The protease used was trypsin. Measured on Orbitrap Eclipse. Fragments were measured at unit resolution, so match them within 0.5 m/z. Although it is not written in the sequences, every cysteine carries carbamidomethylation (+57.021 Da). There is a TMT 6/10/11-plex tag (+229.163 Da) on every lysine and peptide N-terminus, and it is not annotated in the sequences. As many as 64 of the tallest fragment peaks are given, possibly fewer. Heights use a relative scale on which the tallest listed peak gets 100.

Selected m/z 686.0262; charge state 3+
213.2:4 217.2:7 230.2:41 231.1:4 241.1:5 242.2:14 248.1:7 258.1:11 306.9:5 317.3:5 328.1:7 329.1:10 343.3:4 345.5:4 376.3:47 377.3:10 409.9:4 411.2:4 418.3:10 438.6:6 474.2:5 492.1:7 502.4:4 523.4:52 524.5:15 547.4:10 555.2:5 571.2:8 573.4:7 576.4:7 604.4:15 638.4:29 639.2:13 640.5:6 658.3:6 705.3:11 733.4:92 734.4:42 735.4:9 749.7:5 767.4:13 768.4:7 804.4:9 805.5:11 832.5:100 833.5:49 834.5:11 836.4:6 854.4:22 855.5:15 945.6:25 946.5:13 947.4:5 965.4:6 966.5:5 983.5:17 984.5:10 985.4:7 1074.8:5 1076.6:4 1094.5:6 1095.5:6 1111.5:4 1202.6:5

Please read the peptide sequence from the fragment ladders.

Neutral precursor mass: 2055.057 Da, from m/z 686.0262 at charge 3+.

y series, C-terminal end first, starting from the mass of water plus a proton (19.018):
y1 376.3: +357.3 = K(+229.16)
y2 523.4: +147.1 = F
y3 638.4: +115.0 = D
y5 854.4: +216.0 = tentatively D + T, or E + S, order unknown
y6 983.5: +129.1 = E
y7 1111.5: +128.0 = Q
Gap between the last y ion and the whole peptide (MH+): 944.6 = a gap that this step does not resolve

b ions read from the N-terminal end; the starting point is a proton (1.007):
b1 317.3: +316.3 = S with the terminal +229.16
b2 418.3: +101.0 = T
b3 604.4: +186.1 = W
b4 733.4: +129.0 = E
b5 832.5: +99.1 = V
b6 945.6: +113.1 = L/I
b8 1202.6: +257.0 = tentatively A + W, or C(+57.02) + P, or E + Q, or R + T, order unknown

Reading, N- to C-terminus: STWEVLQE[216.0 Da]DFK (unresolved stretches are given as masses). Each L may be isoleucine.

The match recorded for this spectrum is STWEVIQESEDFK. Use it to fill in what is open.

Gap 216.0 -> SE (216.075)
Its calculated mass is 2055.057 Da, and the precursor gives 2055.057.

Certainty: 0.99
Fragment assignments:
* 832.5 = b5
* 733.4 = b4
* 523.4 = y2
* 833.5 = b5 iso1
* 376.3 = y1
* 734.4 = b4 iso1
* 638.4 = y3
* 945.6 = b6
* 854.4 = y5
* 983.5 = y6
* 604.4 = b3
* 524.5 = y2 iso1
* 855.5 = y5 iso1
* 946.5 = b6 iso1
* 767.4 = y4 or b11++
* 639.2 = y3 iso1
* 547.4 = y7-H2O++
* 984.5 = y6 iso1
* 377.3 = y1 iso1
* 418.3 = b2
* 804.4 = a5
* 576.4 = a3
* 965.4 = y6-H2O
* 1094.5 = y7-NH3
* 836.4 = y5-H2O
* 317.3 = b1
* 1202.6 = b8
* 1111.5 = y7